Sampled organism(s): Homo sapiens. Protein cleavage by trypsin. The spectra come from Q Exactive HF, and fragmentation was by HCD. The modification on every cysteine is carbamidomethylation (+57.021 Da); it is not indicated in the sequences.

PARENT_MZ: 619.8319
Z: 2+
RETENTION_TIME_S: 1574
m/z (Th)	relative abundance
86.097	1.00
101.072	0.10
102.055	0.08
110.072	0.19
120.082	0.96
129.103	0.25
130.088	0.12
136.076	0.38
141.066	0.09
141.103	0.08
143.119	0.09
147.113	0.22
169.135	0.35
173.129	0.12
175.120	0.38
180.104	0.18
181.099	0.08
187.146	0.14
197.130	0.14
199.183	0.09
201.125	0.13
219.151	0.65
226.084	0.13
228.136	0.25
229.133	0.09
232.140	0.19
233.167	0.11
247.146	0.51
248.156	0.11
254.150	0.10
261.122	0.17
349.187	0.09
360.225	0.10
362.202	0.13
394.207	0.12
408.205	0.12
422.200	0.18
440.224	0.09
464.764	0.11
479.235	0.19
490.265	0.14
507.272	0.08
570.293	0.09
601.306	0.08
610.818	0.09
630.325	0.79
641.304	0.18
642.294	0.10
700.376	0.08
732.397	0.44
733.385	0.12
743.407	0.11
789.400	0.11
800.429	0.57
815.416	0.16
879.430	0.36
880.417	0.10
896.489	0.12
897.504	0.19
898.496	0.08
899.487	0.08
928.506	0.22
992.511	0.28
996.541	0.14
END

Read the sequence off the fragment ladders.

With a charge of 2+, the precursor at m/z 619.8319 amounts to 1237.649 Da as a neutral molecule.

The y series is read from the C-terminus and starts from water plus a proton (19.018):
y1 147.113: +128.095 = K
y2 248.156: +101.043 = T
y3 362.202: +114.046 = N
y4 490.265: +128.063 = Q
y6 732.397: +242.132 = perhaps E + L/I, or K + N (order unknown)
y7 879.430: +147.033 = M(+15.99)
y8 992.511: +113.081 = L/I
Last y ion to MH+: 246.15 = perhaps F + V (order unknown)

We read the b series from the N-terminus, starting from a proton (1.007):
b2 247.146: +246.139 = perhaps F + V (order unknown)
b3 360.225: +113.079 = L/I
b4 507.272: +147.047 = M(+15.99)

Putting the steps together: {246.139}LM(ox){242.132}QNTK. This is not a full sequence. I and L are not distinguished.

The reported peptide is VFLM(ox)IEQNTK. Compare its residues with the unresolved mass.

246.139 Da is VF, whose residues add up to 246.137.
242.132 Da is IE, whose residues add up to 242.127.
The whole peptide comes to 1237.638 Da, against 1237.649 measured.

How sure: high
Ions assigned: 86.097 = immonium L/I | 101.072 = immonium Q | 102.055 = immonium E | 120.082 = immonium F | 129.103 = y1-H2O | 130.088 = y1-NH3 | 147.113 = y1 | 219.151 = a2 | 229.133 = b2-H2O | 247.146 = b2 | 248.156 = y2 | 360.225 = b3 | 362.202 = y3 | 440.224 = y7^2+ | 490.265 = y4 | 507.272 = b4 | 570.293 = y9^2+ | 601.306 = y5-H2O | 610.818 = precursor-H2O^2+ | 732.397 = y6 | 879.430 = y7 | 992.511 = y8